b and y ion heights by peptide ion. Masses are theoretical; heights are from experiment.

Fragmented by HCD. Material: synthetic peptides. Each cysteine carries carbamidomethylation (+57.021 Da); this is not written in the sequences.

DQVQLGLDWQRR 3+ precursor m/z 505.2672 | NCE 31
175.1190: 4.00 [y1]
244.0928: 39.99 [b2]
323.1826: 14.00 [y4^2]
343.1612: 5.00 [b3]
380.6961: 1.00 [y5^2]
437.2381: 2.00 [y6^2]
465.7488: 29.00 [y7^2]
522.2909: 34.01 [y8^2]
586.3202: 60.99 [y9^2]
635.8544: 100.00 [y10^2]
645.3580: 6.00 [y4]
699.8837: 3.00 [y11^2]

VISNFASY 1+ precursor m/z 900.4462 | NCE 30
182.0812: 11.00 [y1]
213.1598: 89.01 [b2]
269.1132: 48.00 [y2]
300.1918: 30.00 [b3]
414.2347: 50.98 [b4]
561.3031: 100.00 [b5]
632.3402: 20.00 [b6]

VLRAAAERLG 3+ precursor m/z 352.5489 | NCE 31
189.1234: 2.00 [y2]
345.2245: 5.00 [y3]
369.2609: 2.00 [b3]
422.2434: 17.00 [y8^2]
440.2980: 1.00 [b4]
474.2671: 7.00 [y4]
478.7854: 100.00 [y9^2]
511.3351: 3.00 [b5]
545.3042: 9.00 [y5]
616.3413: 3.00 [y6]
687.3784: 9.00 [y7]

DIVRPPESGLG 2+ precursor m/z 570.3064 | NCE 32
189.1234: 9.00 [y2]
229.1183: 29.00 [b2]
328.1867: 3.00 [b3]
406.7167: 47.00 [y8^2]
476.2484: 6.00 [b9^2]
484.2878: 31.01 [b4]
532.7904: 2.00 [b10^2]
559.2722: 3.00 [y6]
656.3250: 29.00 [y7]
807.4359: 12.00 [b7]
812.4261: 50.98 [y8]
894.4680: 9.00 [b8]
911.4945: 36.01 [y9]
951.4894: 100.00 [b9]

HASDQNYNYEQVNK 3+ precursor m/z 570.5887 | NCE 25
147.1128: 7.00 [y1]
209.1033: 7.00 [b2]
261.1557: 25.00 [y2]
270.1141: 6.00 [b5^2]
296.1353: 3.00 [b3]
327.1355: 13.00 [b6^2]
360.2242: 11.00 [y3]
390.6980: 9.00 [y6^2]
408.6672: 14.00 [b7^2]
411.1623: 15.00 [b4]
447.7194: 3.00 [y7^2]
465.6887: 4.00 [b8^2]
488.2827: 18.99 [y4]
529.2511: 6.00 [y8^2]
539.2208: 37.01 [b5]
547.2203: 15.00 [b9^2]
586.2725: 1.00 [y9^2]
611.7416: 3.00 [b10^2]
617.3253: 35.01 [y5]
653.2638: 100.00 [b6]
725.3051: 2.00 [b12^2]
780.3887: 50.00 [y6]
816.3271: 17.00 [b7]
894.4316: 58.98 [y7]
930.3701: 16.00 [b8]
1057.4949: 9.00 [y8]
1093.4333: 3.00 [b9]
1171.5378: 1.00 [y9]
1222.4760: 2.00 [b10]
1350.5345: 1.00 [b11]

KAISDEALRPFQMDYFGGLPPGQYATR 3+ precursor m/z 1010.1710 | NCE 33
175.1190: 22.00 [y1]
200.1394: 5.00 [b2]
276.1666: 6.00 [y2]
313.2234: 10.00 [b3]
396.7036: 12.00 [y7^2]
400.2554: 3.00 [b4]
445.2299: 37.99 [y8^2]
510.2671: 4.00 [y4]
638.3256: 4.00 [y5]
695.3471: 8.00 [y6]
715.3621: 5.00 [b7]
792.3999: 36.01 [y7]
801.9009: 18.99 [b14^2]
889.4526: 100.00 [y8]
984.5472: 6.00 [b9]
1059.5582: 12.00 [y10]
1101.0334: 4.00 [y19^2]
1116.5796: 24.00 [y11]
1193.0941: 9.00 [y21^2]
1257.6154: 12.00 [y22^2]
1263.6481: 17.00 [y12]
1315.1288: 6.00 [y23^2]
1358.6449: 27.00 [y24^2]
1415.1869: 12.00 [y25^2]
1426.7114: 16.00 [y13]
1427.6970: 11.00 [b26^2]
1450.7054: 12.00 [y26^2]
1541.7383: 4.00 [y14]
1602.7944: 6.00 [b14]
1800.8374: 5.00 [y16]